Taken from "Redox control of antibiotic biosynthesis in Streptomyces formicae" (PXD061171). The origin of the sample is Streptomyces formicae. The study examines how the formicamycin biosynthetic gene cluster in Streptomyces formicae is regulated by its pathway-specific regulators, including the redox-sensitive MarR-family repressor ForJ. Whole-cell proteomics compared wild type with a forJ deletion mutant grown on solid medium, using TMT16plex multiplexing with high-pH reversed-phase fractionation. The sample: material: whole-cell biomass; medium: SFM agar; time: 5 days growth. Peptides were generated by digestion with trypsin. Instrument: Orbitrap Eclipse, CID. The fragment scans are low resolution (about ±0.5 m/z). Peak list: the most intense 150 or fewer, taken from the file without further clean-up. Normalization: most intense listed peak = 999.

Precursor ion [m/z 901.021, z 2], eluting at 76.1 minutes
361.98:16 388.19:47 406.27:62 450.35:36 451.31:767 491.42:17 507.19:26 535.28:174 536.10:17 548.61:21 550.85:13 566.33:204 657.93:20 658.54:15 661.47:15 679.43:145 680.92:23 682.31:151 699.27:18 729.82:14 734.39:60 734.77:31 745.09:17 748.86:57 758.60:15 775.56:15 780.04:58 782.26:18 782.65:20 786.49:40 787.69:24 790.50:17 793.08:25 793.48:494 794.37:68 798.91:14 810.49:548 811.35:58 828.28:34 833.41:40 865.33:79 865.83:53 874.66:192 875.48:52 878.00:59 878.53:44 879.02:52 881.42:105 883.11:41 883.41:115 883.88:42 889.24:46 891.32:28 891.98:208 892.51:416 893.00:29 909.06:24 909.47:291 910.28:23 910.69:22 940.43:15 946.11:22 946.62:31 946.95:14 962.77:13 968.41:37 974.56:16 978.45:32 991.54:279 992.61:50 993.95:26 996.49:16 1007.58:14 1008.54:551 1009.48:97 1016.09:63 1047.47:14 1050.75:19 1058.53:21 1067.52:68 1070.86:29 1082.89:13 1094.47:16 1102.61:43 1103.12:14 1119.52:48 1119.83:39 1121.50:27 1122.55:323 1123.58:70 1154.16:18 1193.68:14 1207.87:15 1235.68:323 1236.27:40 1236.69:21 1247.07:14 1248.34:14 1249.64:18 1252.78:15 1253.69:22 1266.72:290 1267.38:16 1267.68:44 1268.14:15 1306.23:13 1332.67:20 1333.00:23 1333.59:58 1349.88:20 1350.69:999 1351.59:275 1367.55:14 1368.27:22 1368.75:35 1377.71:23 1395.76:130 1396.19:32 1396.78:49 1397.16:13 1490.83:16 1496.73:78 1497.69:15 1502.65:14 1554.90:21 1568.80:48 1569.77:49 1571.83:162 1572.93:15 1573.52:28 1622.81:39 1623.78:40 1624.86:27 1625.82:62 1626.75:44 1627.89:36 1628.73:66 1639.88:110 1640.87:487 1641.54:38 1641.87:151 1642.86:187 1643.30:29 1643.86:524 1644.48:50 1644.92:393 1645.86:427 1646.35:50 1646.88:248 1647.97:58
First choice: (tmtpro)-TEFQVVNLDK(tmtpro), 99%
PTMs: a TMTpro tag on the N-terminus and a TMTpro tag on K10; Formula: C69[13C]14H135N15[15N]4O24; Cleavages seen: 9 of 9; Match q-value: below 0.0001; Source protein: Large ribosomal subunit protein uL15 (rplO, A0A291QDY6); Location: 76-85; Order taken from the database: none
Fragment ions: b1 at 406.27 | y1 at 451.31 | a2 at 507.19 | b2 at 535.28 | b2 M+1 at 536.10 | y2 at 566.33 | y3 at 679.43 | b3 at 682.31 | y4 at 793.48 | y4 M+1 at 794.37 | b4 at 810.49 | b4 M+1 at 811.35 | a5 at 881.42 | precursor-H2O^2+ at 891.98 | y5 at 892.51 | b5 at 909.47 | b5 M+1 at 910.28 | y6 at 991.54 | y6 M+1 at 992.61 | b6 at 1008.54 | b6 M+1 at 1009.48 | y7-NH3 at 1102.61 | b7 at 1122.55 | b7 M+1 at 1123.58 | b8 at 1235.68 | y8 at 1266.72 | b9-NH3 at 1333.59 | b9 at 1350.69 | b9 M+1 at 1351.59 | y9-H2O at 1377.71 | y9 at 1395.76